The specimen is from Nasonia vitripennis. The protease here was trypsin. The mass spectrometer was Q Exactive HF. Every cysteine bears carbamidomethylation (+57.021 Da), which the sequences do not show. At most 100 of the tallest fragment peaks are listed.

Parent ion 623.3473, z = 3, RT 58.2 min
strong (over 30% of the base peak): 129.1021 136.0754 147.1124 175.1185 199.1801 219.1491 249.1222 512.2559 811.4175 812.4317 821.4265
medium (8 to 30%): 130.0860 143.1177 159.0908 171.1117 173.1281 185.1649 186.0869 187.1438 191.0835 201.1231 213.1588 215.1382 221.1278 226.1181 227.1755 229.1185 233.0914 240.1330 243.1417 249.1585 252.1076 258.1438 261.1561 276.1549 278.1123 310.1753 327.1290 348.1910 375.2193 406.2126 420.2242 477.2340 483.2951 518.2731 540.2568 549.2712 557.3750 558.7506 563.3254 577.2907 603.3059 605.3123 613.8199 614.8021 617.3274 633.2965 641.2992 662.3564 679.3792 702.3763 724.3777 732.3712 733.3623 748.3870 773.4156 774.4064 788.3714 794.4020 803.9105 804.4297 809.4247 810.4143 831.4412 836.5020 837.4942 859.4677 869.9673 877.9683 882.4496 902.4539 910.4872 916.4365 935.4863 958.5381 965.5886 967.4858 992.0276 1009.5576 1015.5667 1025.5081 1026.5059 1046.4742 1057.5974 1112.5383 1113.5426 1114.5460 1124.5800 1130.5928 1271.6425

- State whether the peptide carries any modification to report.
  No, nothing to report.

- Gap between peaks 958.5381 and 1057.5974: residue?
  The interval measures 99.0593 and matches valine (V), residue mass 99.0684.

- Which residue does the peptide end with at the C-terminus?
  Lysine, i.e. K.

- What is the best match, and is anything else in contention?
    IIGANKFDVVWLHNNK 0.90

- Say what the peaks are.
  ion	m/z
y1-H2O	129.10
y1-NH3	130.09
y1	147.11
imm W	159.09
a2	199.18
b2	227.18
y2	261.16
y6²⁺	406.21
y4	512.26
y12-H2O²⁺	748.39
y6-NH3	794.40
b14²⁺	804.43
y6	811.42
y14-H2O²⁺	812.43
y14²⁺	821.43
b8	859.47
y15²⁺	877.97
y7	910.49
b9	958.54
y8	1009.56
b10	1057.60
y9	1124.58
y10	1271.64
Probably mixed in: MSGSAMYELVR, 2+, precursor 622.29. Ions: y1 175.12, y5 679.38, y6 810.41, y9 1025.51, y10 1112.54